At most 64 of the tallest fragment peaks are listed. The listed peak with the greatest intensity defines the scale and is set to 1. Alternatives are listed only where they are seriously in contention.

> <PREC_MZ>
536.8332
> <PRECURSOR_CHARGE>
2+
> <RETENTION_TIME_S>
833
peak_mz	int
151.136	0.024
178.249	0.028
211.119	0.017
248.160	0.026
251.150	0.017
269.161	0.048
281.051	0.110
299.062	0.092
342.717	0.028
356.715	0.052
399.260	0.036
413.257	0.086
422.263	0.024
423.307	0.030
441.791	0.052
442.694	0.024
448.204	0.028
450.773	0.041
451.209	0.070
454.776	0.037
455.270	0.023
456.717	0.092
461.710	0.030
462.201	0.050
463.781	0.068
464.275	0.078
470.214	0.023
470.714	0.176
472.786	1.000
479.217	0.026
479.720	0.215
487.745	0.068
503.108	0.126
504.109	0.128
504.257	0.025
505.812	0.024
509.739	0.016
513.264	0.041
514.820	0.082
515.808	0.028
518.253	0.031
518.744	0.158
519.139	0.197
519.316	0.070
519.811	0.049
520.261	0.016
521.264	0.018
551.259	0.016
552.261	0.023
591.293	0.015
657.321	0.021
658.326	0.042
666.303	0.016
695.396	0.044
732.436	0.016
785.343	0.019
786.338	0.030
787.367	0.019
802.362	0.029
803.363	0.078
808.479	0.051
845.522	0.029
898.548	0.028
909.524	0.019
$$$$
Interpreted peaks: 248.16 y2 +TK | 356.72 b6(2+) | 413.26 b7(2+) +I | 463.78 b8(2+) +T | 898.55 y8-18 | 695.40 b6-17 | 808.48 b7-17 | 909.52 b8-17 | 454.78 b8-18(2+) | 455.27 b8-17(2+)
Top candidate: RRITNAITK
Conf.: good
Mods: none
Elemental formula: C45H85N17O13
Error: +0.5 ppm
Matched intensity: 10%
Cleavages seen: 3 of 8
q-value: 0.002
Protein: DNA polymerase theta (POLQ, O75417)
Residues: 2201-2209
Measured neutral mass: 1071.652 Da
Order taken from the database: R1-A6
Likely interfering peptide: GLNEHNHHL [z=2] - 269.16 y2 | 520.26 y4 | 551.26 b5 | 657.32 y5 | 802.36 b7

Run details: Sample from Homo sapiens. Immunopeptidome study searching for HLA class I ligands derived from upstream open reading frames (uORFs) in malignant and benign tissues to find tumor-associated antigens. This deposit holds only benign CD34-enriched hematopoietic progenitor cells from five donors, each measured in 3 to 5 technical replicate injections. Recorded for this sample: material: CD34-enriched hematopoietic progenitor cells from mobilized blood; clinical group: benign (no hematological malignancy); extract: HLA class I peptides (W6/32 immunoaffinity); method: nano-LC-MS/MS, Orbitrap Fusion Lumos, CID, positive. A protease was not used on the sample before the peptides were measured. The data were collected using CID fragmentation.